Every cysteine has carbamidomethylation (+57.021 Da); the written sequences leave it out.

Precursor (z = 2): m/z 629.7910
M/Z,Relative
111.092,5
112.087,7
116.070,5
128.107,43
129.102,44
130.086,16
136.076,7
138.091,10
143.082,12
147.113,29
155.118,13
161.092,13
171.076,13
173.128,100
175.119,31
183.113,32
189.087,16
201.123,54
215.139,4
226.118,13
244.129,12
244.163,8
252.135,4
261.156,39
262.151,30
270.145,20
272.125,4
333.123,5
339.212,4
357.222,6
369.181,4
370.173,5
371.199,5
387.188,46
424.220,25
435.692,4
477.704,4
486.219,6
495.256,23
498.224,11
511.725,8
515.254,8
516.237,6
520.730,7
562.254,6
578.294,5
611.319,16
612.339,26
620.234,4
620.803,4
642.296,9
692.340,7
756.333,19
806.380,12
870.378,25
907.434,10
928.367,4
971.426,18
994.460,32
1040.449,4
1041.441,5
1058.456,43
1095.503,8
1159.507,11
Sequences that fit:
  VTSTNNM[Oxidation]AYNK - high, 99%
PTMs: oxidation on M7; Theoretical neutral mass: 1257.5660 Da; Intensity explained: 65%; Protein's organism: Homo sapiens; Observed mass: 1257.567 Da
Marked peaks: 173.128 (a2) | 201.123 (b2) | 129.102 (y1-H2O) | 1058.456 (y9) | 261.156 (y2) | 183.113 (b2-H2O) | 994.460 (y9-CH4SO) | 147.113 (y1) | 424.220 (y3) | 870.378 (y7) | 495.256 (y4) | 270.145 (b3-H2O) | 756.333 (y6) | 971.426 (y8) | 130.086 (y1-NH3) | 189.087 (internal TS) | 161.092 (internal TS-CO) | 171.076 (internal TS-H2O) | 244.129 (y2-NH3) | 806.380 (y7-CH4SO) | 1159.507 (y10) | 907.434 (y8-CH4SO) | 642.296 (y5) | 1095.503 (y10-CH4SO) | 136.076 (immonium Y) | 692.340 (y6-CH4SO) | 520.730 (y9-H2O²⁺) | 486.219 (y8²⁺) | 578.294 (y5-CH4SO) | 333.123 (internal NM[Oxidation]A) | 1040.449 (y9-H2O) | 477.704 (y8-NH3²⁺) | 435.692 (y7²⁺)

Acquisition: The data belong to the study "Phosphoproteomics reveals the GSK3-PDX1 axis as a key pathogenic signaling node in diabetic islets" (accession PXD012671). Species in the dataset: Homo sapiens and Mus musculus. Experimental condition: material: pancreatic islets. Digest: trypsin. Fragmentation: HCD; instrument: Q Exactive.